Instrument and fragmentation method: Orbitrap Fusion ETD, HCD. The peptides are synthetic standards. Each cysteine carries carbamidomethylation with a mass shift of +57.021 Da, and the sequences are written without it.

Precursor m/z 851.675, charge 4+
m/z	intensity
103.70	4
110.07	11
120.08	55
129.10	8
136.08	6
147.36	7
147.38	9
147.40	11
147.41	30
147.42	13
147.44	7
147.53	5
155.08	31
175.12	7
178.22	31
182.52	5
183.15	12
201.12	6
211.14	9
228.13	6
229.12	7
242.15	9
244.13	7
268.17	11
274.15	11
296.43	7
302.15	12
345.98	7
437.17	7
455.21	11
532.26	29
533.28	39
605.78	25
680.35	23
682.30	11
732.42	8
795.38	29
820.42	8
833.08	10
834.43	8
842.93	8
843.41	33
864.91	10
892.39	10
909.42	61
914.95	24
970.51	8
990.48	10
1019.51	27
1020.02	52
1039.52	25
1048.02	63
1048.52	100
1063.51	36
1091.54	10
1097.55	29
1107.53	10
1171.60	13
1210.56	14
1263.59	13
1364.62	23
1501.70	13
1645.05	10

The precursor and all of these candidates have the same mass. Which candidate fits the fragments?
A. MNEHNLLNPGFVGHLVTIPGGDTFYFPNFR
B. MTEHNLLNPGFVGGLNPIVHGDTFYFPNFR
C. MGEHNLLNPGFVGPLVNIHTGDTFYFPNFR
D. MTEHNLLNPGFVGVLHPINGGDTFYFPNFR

MGEHNLLNPGFVGPLVNIHTGDTFYFPNFR, labeled C. The b and y ion matches total 10 for A, 8 for B, 21 for C and 8 for D.

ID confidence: secure, 99%
Annotated peaks: y18++ isotope (1048.52), y18++ (1048.02), b8 (909.42), immonium F (120.08), y17++ isotope (1020.02), y4 (533.28), b10 (1063.51), y6 (843.41), int(PG) (155.08), y19++ (1097.55), b10++ (532.26), b7 (795.38), y17++ (1019.51), b11++ (605.78), y18-NH3++ (1039.52), y11 (1364.62), y5 (680.35), b11 (1210.56), y12 (1501.70), y10 (1263.59), int(PL-CO) (183.15), int(PGF) (302.15), b8++ (455.21), b6 (682.30), int(GPL) (268.17), immonium H (110.07), y14++ (864.91), b8-NH3 (892.39), y8 (1091.54), y7 (990.48), int(PL) (211.14), y1 (175.12), b4-H2O (437.17), immonium Y (136.08), int(NL) (228.13)